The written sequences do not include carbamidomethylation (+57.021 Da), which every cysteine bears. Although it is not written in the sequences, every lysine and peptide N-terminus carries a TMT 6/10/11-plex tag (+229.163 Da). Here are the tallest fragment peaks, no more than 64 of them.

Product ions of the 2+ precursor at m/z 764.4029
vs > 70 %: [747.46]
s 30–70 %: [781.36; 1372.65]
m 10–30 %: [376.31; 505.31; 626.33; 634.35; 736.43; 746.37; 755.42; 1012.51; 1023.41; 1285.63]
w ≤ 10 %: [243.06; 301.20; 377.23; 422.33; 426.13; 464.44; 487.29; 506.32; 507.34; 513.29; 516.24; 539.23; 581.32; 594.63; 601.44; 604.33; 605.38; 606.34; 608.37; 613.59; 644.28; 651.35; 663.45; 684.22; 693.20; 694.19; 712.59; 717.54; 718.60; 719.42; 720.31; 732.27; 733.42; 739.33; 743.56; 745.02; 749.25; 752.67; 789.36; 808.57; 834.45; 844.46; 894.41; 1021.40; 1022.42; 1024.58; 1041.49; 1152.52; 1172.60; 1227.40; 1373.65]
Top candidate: AWFLPPACLSH
Estimated probability: 99%
Modified residues: only the fixed ones | Formula: C70[13C]4H107N16[15N]O16S | Calculated monoisotopic mass: 1526.7907 Da | Explained intensity: 59% | Bond coverage: 9 of 10 | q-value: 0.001 | Organism: Homo sapiens
Peak assignments: 243.06: y2; 301.20: b1; 487.29: b2; 516.24: y4; 634.35: b3; 684.22: y6; 719.42: a4; 747.46: b4; 755.42: parent-H2O^2; 781.36: y7; 844.46: b5; 894.41: y8; 1012.51: b7; 1023.41: y9-H2O; 1024.58: y9-H2O 13C; 1041.49: y9; 1172.60: b8; 1285.63: b9; 1372.65: b10; 1373.65: b10 13C

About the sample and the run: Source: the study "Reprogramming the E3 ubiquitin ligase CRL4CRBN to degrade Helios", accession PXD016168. This one is from Homo sapiens. Conditions of this sample: run type: fraction series; strain: Jurkat; material: cells; health: T-cell acute lymphoblastic leukemia cell line; time: 4 hours; tmt channels: vehicle (DMSO) x3, ALV1 1 µM, ALV2 1 µM; fraction: 2. Proteolysis: trypsin. Tandem mass spectra were obtained on Orbitrap Fusion Lumos by means of CID fragmentation. The fragment scans are low resolution (about ±0.5 m/z).